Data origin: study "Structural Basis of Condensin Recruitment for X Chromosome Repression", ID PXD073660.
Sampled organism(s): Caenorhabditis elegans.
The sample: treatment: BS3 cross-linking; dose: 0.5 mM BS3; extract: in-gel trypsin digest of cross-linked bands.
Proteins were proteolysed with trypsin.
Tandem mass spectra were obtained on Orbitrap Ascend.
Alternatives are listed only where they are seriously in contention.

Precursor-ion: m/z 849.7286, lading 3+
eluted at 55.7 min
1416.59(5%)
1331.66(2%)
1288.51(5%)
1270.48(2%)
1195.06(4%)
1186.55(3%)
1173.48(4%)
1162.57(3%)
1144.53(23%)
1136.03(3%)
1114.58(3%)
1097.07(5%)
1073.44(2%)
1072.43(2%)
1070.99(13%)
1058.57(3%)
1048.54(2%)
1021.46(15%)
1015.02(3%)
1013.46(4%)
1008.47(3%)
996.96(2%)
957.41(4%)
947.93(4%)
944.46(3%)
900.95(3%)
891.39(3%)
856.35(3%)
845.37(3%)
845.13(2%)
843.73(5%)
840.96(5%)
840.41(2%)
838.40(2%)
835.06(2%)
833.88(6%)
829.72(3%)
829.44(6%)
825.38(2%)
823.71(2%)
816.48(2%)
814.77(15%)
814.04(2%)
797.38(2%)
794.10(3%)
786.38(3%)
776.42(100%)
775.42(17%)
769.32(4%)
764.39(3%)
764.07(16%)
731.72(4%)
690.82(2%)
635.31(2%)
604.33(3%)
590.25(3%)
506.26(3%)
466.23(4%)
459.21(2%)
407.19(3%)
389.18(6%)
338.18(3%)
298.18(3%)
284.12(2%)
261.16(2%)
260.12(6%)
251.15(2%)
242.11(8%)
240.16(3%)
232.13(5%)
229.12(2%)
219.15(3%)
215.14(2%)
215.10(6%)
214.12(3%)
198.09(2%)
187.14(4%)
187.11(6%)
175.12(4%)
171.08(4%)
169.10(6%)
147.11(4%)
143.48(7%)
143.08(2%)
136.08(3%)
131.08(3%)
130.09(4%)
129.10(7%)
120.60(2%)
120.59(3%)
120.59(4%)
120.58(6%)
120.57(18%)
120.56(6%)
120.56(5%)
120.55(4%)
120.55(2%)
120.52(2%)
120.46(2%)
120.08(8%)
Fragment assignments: immonium F (120.08), y1-H2O (129.10), y1-NH3 (130.09), a1 (131.08), y1 (147.11), a2 (232.13), b2-H2O (242.11), b2 (260.12), b3-H2O (389.18), b3 (407.19), y4 (466.23), b4 (506.26), y7 (769.32), y15++ (833.88), parent-H2O+++ (843.73), y8 (856.35), y16++ (891.39), y17++ (947.93), y9 (957.41), y18++ (1021.46), y19++ (1070.99), y10 (1072.43), y10 isotope (1073.44), y20++ (1144.53), y11 (1173.48), y21-NH3++ (1186.55), y21++ (1195.06), y12 (1288.51), y13 (1416.59)
Shortlist: {"(+57.02)-TTFVFLDHLKDTDTSGMDSTMK": 0.85}
PTMs: carbamidomethylation on the N-terminus
Calculated monoisotopic mass: 2546.1669 Da
Explained intensity: 31%
Backbone bonds with an ion: 16 of 21
Source protein: Chromosome condensation protein dpy-27 (dpy-27, P48996)
Species: Caenorhabditis elegans